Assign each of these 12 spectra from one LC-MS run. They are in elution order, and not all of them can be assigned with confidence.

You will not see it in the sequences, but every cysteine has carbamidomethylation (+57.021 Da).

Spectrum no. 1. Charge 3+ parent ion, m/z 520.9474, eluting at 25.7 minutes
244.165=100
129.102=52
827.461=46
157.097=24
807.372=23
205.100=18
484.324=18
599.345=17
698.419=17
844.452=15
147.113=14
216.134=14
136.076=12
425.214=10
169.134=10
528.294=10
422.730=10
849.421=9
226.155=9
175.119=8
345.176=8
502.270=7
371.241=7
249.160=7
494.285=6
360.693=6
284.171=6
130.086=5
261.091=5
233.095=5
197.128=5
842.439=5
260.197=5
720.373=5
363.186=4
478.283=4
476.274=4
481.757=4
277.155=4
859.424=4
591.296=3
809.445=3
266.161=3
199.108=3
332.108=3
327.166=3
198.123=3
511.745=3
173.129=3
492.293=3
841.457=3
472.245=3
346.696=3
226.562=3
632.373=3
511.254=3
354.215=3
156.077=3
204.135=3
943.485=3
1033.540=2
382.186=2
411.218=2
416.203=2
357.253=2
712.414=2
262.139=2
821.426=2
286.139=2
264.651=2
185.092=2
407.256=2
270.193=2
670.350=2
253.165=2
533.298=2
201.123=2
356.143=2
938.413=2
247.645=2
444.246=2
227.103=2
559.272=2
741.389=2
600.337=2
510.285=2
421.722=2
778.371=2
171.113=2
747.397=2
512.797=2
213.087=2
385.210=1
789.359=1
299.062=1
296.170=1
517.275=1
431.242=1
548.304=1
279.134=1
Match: LRHSPEELAPFHK (0.99)
Chemical formula: C71H109N21O19; Calculated mass: 1559.8209 Da; Error: -0.3 ppm; Matched intensity: 24%; Backbone bonds with an ion: 11 of 12; Specificity: one end was not made by the enzyme
Labelled peaks:
129.102  y1-H2O
130.086  y1-NH3
147.113  y1
247.645  b4^2
253.165  b2-NH3
264.651  y4^2
266.161  y2-H2O
270.193  b2
284.171  y2
296.170  b5^2
360.693  b6^2
407.256  b3
416.203  b7-H2O^2
425.214  b7^2
431.242  y3
476.274  b4-H2O
481.757  b8^2
494.285  b4
510.285  y4-H2O
517.275  b9^2
528.294  y4
712.414  y6
720.373  b6
821.426  a7
841.457  y7
849.421  b7
1033.540  b9

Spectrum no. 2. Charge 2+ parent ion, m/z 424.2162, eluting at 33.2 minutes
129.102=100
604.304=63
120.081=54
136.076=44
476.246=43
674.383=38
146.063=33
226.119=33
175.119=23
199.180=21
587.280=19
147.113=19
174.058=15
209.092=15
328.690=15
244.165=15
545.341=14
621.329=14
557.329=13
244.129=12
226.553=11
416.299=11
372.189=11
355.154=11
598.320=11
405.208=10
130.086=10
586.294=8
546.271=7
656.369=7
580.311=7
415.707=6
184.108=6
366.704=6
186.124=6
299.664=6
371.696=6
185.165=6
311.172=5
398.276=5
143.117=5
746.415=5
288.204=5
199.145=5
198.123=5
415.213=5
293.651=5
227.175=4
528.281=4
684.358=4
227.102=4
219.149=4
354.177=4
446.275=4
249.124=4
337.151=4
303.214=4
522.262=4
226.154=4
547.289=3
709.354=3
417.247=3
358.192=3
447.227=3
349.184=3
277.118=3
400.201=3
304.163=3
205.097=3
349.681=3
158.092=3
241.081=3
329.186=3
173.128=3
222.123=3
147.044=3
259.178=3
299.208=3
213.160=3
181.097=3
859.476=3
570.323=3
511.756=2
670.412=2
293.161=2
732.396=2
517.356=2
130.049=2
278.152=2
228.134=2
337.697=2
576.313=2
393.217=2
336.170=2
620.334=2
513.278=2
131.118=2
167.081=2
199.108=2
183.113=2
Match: DKQATER (0.99)
Chemical formula: C33H58N12O14; Calculated mass: 846.4195 Da; Error: -2.0 ppm; Matched intensity: 29%; Backbone bonds with an ion: 6 of 6; Specificity: one end was not made by the enzyme
Labelled peaks:
158.092  y1-NH3
175.119  y1
226.119  b2-H2O
227.102  b2-NH3
244.129  b2
293.651  y5-H2O^2
304.163  y2
354.177  b3-H2O
355.154  b3-NH3
358.192  y6-NH3^2
366.704  y6^2
372.189  b3
405.208  y3
415.213  p-H2O^2
415.707  p-NH3^2
476.246  y4
586.294  y5-H2O
587.280  y5-NH3
604.304  y5
732.396  y6

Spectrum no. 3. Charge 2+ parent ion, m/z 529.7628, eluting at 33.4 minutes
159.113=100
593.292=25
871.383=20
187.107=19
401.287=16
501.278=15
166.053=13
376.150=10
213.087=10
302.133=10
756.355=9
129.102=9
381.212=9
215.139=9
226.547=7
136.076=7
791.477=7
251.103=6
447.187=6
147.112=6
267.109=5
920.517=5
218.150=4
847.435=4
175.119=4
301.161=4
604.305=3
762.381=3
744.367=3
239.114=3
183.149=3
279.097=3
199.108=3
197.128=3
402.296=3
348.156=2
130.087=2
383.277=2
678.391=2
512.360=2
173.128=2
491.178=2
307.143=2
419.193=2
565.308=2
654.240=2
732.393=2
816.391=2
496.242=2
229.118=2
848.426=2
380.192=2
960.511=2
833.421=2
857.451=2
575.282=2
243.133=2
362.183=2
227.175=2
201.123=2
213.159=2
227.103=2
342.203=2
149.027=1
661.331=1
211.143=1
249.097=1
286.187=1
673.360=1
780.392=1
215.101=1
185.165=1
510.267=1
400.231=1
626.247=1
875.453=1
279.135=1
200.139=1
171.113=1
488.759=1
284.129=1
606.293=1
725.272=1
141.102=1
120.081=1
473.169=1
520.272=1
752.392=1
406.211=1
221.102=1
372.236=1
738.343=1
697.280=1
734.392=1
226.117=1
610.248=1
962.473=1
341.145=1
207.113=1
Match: EIIEHGTIM[Oxidation] (0.40)
Labelled peaks:
166.053  y1
215.139  a2
243.133  b2
279.135  y2
380.192  y3
419.193  y4-H2O
510.267  y5-CH4SO
604.305  b5-H2O
661.331  b6-H2O
752.392  a7
762.381  b7-H2O
780.392  b7
816.391  y7
875.453  b8-H2O

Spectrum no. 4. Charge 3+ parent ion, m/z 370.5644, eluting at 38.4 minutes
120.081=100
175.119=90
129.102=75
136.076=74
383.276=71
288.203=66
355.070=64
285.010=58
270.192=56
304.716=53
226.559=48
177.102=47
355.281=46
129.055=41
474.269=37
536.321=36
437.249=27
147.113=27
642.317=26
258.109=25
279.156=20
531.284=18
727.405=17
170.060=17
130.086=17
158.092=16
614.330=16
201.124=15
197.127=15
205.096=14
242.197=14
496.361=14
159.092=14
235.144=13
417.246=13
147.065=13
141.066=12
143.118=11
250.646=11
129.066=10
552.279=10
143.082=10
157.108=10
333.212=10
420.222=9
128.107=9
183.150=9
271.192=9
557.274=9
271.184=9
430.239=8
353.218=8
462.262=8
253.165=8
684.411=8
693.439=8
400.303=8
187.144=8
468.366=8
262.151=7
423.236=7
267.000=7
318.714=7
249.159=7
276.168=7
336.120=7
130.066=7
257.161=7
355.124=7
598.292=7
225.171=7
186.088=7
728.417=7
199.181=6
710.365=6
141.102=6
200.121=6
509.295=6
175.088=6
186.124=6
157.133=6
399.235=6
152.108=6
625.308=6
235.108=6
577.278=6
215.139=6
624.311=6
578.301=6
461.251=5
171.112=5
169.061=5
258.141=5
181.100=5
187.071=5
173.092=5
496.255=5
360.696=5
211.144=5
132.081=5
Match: RLILT[Dehydrated]GGEIR (0.90)
Chemical formula: C49H88N16O13; Calculated mass: 1108.6717 Da; Error: -0.3 ppm; Matched intensity: 30%; Backbone bonds with an ion: 8 of 9
Labelled peaks:
157.108  y1-H2O
158.092  y1-NH3
175.119  y1
200.121  y3-H2O^2
242.197  a2
253.165  b2-NH3
270.192  b2
288.203  y2
318.714  b6^2
355.281  a3
383.276  b3
399.235  y3-H2O
417.246  y3
468.366  a4
474.269  y4
496.361  b4
531.284  y5
614.330  y6
693.439  b7
727.405  y7

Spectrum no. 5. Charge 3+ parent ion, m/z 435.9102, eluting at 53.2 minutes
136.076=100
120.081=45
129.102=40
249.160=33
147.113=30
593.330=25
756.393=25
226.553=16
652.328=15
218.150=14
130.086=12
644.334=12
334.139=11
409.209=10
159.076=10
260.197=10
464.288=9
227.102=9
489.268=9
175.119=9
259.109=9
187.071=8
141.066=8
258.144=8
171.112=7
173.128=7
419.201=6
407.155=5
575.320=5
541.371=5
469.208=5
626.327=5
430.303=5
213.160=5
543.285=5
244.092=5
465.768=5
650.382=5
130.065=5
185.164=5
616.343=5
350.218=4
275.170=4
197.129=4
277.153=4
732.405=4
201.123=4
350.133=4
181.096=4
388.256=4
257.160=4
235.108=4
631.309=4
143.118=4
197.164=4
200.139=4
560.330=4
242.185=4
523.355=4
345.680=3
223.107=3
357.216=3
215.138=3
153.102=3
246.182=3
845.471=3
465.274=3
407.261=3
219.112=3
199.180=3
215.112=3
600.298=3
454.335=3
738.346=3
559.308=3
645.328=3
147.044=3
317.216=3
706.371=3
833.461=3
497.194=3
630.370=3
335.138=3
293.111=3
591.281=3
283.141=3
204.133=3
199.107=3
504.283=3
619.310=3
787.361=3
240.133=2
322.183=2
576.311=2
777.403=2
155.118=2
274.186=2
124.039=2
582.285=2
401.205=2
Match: GELRDFSLIQK (0.50)
Labelled peaks:
120.081  Imm-F
129.102  y1-H2O
130.086  y1-NH3
147.113  y1
159.076  a2
187.071  b2
257.160  y2-H2O
258.144  y2-NH3
275.170  y2
388.256  y3
560.330  y9^2
616.343  y10-NH3^2

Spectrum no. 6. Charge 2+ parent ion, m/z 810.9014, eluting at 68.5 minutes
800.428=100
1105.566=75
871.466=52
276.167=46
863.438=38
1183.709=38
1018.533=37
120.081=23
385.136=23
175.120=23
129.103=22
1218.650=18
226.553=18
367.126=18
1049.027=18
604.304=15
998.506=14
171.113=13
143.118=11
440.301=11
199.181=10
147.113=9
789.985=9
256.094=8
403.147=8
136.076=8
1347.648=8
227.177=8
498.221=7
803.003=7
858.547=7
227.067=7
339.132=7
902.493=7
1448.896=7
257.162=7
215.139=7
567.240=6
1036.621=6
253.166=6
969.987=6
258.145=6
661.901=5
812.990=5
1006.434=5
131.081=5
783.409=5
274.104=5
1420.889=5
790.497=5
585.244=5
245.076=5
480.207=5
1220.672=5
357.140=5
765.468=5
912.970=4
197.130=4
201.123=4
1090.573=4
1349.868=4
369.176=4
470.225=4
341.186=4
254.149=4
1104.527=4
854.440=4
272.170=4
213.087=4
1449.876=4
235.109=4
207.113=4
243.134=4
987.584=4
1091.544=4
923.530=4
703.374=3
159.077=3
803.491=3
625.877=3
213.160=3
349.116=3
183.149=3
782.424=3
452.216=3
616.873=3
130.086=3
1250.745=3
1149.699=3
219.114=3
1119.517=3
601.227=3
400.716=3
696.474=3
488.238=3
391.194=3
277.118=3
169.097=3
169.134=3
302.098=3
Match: EDGTLSFAPVGGVDTR (0.90)
Chemical formula: C69H109N19O26; Calculated mass: 1619.7791 Da; Error: +5.6 ppm; Matched intensity: 51%; Backbone bonds with an ion: 12 of 15; Specificity: one end was not made by the enzyme
Labelled peaks:
120.081  Imm-F
131.081  internal GT-CO
159.077  internal GT
169.097  internal AP
169.134  internal PV-CO
175.120  y1
197.130  internal PV
201.123  internal LS
207.113  internal SF-CO
215.139  internal TL
219.114  internal FA
227.067  b2-H2O
235.109  internal SF
245.076  b2
254.149  internal PVG
274.104  a3
276.167  y2
302.098  b3
385.136  b4-H2O
391.194  y3
400.716  y8^2
403.147  b4
498.221  b5-H2O
604.304  y6
703.374  y7
782.424  y8-H2O
800.428  y8
854.440  y9-NH3
871.466  y9
1018.533  y10
1105.566  y11
1218.650  y12

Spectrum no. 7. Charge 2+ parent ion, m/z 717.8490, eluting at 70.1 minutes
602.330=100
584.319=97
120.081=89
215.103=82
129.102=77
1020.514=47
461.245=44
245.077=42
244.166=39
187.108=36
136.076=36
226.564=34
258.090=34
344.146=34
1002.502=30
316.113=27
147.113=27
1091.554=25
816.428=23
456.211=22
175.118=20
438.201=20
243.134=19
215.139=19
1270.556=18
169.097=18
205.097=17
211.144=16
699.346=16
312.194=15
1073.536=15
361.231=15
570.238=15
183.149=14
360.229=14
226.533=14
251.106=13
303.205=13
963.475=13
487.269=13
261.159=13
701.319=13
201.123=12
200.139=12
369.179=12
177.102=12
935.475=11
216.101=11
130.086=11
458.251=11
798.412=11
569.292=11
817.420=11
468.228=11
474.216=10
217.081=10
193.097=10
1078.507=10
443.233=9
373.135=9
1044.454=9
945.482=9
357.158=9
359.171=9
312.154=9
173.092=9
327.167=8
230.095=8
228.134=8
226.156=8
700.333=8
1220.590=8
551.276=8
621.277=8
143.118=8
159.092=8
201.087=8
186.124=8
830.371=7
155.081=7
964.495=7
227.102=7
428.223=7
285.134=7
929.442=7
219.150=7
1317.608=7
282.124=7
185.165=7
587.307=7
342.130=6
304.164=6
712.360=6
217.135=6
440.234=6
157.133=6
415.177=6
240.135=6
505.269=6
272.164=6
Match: VDEAGFVDPW[Oxidation]GVK (0.75)
Labelled peaks:
120.081  Imm-F
129.102  y1-H2O
130.086  y1-NH3
147.113  y1
159.092  Imm-W
187.108  a2
215.103  b2
303.205  y3
304.164  internal GFV
312.154  internal VDP
316.113  internal DEA
344.146  b3
357.158  internal PW[Oxidation]G
359.171  internal W[Oxidation]GV
373.135  internal DEAG
415.177  b4
487.269  y4-H2O
505.269  y4
602.330  y5
699.346  y6-H2O
700.333  b7-H2O
798.412  y7-H2O
816.428  y7
945.482  y8-H2O
963.475  y8
1002.502  y9-H2O
1020.514  y9
1073.536  y10-H2O
1091.554  y10
1220.590  y11
1270.556  b12-H2O
1317.608  y12-H2O

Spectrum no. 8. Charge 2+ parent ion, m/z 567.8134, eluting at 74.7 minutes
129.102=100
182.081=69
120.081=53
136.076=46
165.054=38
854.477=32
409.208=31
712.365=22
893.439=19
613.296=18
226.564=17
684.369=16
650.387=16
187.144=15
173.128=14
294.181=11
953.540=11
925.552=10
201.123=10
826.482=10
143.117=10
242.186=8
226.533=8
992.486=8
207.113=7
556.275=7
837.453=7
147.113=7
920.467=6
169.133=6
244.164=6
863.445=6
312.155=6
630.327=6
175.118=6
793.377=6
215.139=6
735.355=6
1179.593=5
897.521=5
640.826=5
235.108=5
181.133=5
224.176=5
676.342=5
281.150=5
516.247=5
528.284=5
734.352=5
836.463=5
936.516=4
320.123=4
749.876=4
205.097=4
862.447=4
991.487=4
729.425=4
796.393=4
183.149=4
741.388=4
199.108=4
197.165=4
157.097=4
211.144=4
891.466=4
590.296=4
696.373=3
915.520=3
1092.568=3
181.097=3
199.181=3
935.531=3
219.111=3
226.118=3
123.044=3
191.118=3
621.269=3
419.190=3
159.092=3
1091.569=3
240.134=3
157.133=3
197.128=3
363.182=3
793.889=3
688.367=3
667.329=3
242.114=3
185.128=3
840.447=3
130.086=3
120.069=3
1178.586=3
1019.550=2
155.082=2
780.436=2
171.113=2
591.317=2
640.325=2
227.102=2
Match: KIPPVDFGVY (0.99)
Chemical formula: C56H83N11O14; Calculated mass: 1133.6121 Da; Error: +0.1 ppm; Matched intensity: 44%; Backbone bonds with an ion: 5 of 9; Specificity: one end was not made by the enzyme
Labelled peaks:
120.081  Imm-F
136.076  Imm-Y
182.081  y1
224.176  b2-H2O
242.186  b2
281.150  y2
294.181  internal PPV
312.155  internal PVD
320.123  internal DFG
409.208  internal PPVD
419.190  internal VDFG
516.247  internal PVDFG
556.275  internal PPVDF
613.296  internal PPVDFG
650.387  b6
780.436  b7-NH3
796.393  y7
826.482  a8
836.463  b8-H2O
837.453  b8-NH3
854.477  b8
893.439  y8
925.552  a9
935.531  b9-H2O
936.516  b9-NH3
953.540  b9

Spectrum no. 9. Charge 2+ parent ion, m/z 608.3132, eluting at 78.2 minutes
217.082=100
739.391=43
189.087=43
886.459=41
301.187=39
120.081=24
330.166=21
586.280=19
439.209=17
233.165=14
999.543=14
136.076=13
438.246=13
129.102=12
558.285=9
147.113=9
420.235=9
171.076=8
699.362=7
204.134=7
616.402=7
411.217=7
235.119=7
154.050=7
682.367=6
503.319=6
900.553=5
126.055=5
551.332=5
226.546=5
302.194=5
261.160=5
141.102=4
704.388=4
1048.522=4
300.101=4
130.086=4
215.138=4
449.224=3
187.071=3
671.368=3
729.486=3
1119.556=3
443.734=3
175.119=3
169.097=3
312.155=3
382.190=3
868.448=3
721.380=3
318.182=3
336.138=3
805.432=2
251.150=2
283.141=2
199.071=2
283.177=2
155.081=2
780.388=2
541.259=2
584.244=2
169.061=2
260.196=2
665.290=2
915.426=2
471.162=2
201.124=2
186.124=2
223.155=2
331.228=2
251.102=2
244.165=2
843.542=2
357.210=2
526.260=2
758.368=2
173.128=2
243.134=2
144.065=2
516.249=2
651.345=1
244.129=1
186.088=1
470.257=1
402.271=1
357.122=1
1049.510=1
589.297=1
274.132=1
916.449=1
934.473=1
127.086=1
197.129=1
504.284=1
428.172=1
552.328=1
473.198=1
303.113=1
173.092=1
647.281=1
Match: SELFGMIHPGK (0.99)
Chemical formula: C55H86N14O15S; Calculated mass: 1214.6118 Da; Error: +0.1 ppm; Matched intensity: 70%; Backbone bonds with an ion: 9 of 10; Specificity: one end was not made by the enzyme
Labelled peaks:
120.081  Imm-F
127.086  internal PG-CO
129.102  y1-H2O
130.086  y1-NH3
147.113  y1
155.081  internal PG
186.124  y2-H2O
189.087  a2
199.071  b2-H2O
204.134  y2
215.138  internal EL-CO
217.082  b2
223.155  internal IH-CO
233.165  internal LF-CO
235.119  internal HP
243.134  internal EL
251.150  internal IH
261.160  internal LF
283.177  y3-H2O
301.187  y3
312.155  b3-H2O
318.182  internal LFG
330.166  b3
336.138  internal FGM
382.190  internal MIH
420.235  y4-H2O
438.246  y4
439.209  internal GMIH
443.734  y8^2
449.224  internal LFGM
516.249  b5-H2O
526.260  b10-H2O^2
551.332  y5
647.281  b6-H2O
665.290  b6
682.367  y6
739.391  y7
886.459  y8
999.543  y9

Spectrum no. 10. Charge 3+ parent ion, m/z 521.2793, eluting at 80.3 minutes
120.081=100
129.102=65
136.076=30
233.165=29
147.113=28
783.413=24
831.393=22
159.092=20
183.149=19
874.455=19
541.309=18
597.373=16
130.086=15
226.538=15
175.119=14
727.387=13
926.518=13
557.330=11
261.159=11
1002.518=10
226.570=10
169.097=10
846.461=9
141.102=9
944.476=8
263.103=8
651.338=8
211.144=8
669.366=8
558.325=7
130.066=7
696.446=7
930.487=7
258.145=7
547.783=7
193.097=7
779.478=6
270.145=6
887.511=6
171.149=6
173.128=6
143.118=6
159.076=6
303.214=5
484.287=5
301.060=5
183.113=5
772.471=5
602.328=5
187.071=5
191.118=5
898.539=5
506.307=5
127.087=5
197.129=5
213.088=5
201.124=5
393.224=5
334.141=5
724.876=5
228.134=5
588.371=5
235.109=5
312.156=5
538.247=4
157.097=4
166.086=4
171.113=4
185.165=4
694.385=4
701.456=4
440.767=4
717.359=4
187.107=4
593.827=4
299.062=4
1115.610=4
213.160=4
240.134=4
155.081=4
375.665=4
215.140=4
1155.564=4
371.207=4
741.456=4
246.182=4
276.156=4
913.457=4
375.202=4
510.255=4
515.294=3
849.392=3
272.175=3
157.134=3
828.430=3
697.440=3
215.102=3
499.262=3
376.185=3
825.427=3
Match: IFDALN[Deamidated]DIRNLEK (0.98)
Chemical formula: C69H112N18O23; Calculated mass: 1560.8148 Da; Error: +0.8 ppm; Matched intensity: 36%; Backbone bonds with an ion: 9 of 12
Labelled peaks:
120.081  Imm-F
129.102  y1-H2O
130.066  y2-NH3^2
130.086  y1-NH3
147.113  y1
233.165  a2
258.145  y2-H2O
261.159  b2
276.156  y2
334.141  internal FDA
376.185  b3
499.262  internal DIRN
593.827  y10^2
651.338  y11^2
724.876  y12^2
772.471  y6
887.511  y7
1002.518  y8
1115.610  y9
1155.564  b10-H2O

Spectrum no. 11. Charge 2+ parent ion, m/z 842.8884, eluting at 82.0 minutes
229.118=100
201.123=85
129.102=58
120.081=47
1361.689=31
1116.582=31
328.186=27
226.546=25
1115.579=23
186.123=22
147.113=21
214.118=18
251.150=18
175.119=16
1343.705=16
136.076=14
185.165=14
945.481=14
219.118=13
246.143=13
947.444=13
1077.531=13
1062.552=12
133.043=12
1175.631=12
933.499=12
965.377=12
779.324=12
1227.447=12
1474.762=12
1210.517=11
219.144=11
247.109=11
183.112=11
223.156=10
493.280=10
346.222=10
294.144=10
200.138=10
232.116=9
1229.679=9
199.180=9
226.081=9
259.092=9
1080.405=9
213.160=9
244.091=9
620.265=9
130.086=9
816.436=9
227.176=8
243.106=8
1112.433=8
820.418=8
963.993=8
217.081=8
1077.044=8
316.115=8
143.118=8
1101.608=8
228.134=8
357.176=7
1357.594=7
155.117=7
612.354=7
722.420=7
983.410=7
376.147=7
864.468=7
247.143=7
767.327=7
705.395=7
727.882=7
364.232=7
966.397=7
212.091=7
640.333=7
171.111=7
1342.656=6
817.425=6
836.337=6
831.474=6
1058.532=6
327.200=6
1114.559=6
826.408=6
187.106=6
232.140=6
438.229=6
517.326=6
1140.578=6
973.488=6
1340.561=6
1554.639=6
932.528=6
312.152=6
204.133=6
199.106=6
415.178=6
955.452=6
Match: DIVFGKDGDFSEENL (0.80)
Labelled peaks:
120.081  Imm-F
201.123  a2
228.134  y2-H2O
229.118  b2
246.143  y2
328.186  b3
357.176  y3-H2O
836.337  y7-NH3
947.444  b9
1210.517  y11
1340.561  y12-NH3
1357.594  y12

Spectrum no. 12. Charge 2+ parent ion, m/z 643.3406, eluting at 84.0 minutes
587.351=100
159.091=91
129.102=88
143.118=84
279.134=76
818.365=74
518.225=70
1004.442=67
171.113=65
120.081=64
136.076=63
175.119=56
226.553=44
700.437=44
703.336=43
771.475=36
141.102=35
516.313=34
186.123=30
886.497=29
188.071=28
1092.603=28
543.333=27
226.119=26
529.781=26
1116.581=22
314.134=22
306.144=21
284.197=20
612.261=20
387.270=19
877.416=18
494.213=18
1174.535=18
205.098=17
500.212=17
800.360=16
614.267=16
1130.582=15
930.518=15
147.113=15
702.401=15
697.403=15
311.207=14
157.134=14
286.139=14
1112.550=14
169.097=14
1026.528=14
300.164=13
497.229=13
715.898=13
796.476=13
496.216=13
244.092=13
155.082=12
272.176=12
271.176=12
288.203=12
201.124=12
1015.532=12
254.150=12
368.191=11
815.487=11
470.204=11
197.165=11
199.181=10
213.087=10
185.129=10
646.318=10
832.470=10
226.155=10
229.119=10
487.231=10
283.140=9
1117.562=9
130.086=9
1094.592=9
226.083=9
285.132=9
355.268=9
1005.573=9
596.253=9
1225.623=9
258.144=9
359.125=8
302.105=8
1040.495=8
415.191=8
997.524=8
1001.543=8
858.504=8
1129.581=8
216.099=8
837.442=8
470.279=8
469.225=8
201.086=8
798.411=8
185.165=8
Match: GVNEDALAEVLR (0.99)
Chemical formula: C54H92N16O20; Calculated mass: 1284.6674 Da; Error: -0.6 ppm; Matched intensity: 21%; Backbone bonds with an ion: 10 of 11; Specificity: one end was not made by the enzyme
Labelled peaks:
129.102  a2
175.119  y1
271.176  y2-NH3
288.203  y2
387.270  y3
516.313  y4
587.351  y5
700.437  y6
771.475  y7
886.497  y8
997.524  y9-H2O
1015.532  y9
1112.550  y10-NH3
1129.581  y10

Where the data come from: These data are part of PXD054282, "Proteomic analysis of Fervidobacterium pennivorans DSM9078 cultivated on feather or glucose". Sampled organism(s): Fervidobacterium pennivorans DSM 9078. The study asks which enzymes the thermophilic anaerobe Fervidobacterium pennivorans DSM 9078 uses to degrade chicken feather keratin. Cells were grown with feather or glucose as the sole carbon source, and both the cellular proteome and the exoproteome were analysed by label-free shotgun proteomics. Recorded for this sample: strain: DSM 9078; genome: CP003260. Digested with trypsin. The measurements were made on Orbitrap Exploris 480.